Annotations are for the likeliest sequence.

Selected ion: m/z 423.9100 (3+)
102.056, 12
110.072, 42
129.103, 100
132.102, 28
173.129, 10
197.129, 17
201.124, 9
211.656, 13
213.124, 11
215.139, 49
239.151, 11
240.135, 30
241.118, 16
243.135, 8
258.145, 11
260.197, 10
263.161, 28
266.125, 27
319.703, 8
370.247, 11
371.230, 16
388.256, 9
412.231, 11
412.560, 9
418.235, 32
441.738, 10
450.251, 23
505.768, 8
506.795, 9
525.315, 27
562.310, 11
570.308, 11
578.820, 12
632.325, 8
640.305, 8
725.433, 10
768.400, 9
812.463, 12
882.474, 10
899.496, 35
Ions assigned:
ion	m/z
y1+	132.102
y2+	260.197
y3+	388.256
y4+	525.315
y4++	263.161
y5++	319.703
y6+	725.433
y7+	812.463
y8+	899.496
y8++	450.251
y9++	506.795
b2+	258.145
b3+	371.230
b6+	632.325
b8+	882.474
b8++	441.738
b9++	505.768
y3-H2O+	370.247
y10-H2O++	562.310
b2-H2O+	240.135
b2-NH3+	241.118
precursor-NH3+++	418.235
int(LS-CO)	173.129
int(LS)	201.124
int(EL-CO)	215.139
int(EL)	243.135
int(HQ)	266.125
Imm-E	102.056
Imm-H	110.072
Best candidate: KELSSSLHQKL
Match confidence: 99%
Mods: none
Molecular formula: C55H96N16O18
Theoretical neutral mass: 1268.7089 Da
Precursor mass error: -0.5 ppm
Share of listed intensity explained: 71%
Bonds covered: 9 of 10
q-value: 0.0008
From protein: Hyaluronan mediated motility receptor (HMMR, O75330)
Protein's organism: Homo sapiens
Measured neutral mass: 1268.708 Da
Order not shown by the fragments: K1-E2

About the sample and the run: The sample comes from Homo sapiens. Sample details: strain: HAP1; material: cultured cells; extract: HLA class I immunopeptides (W6/32 immunoprecipitation). Undigested sample; no protease applied. Measured on Q Exactive HF (HCD).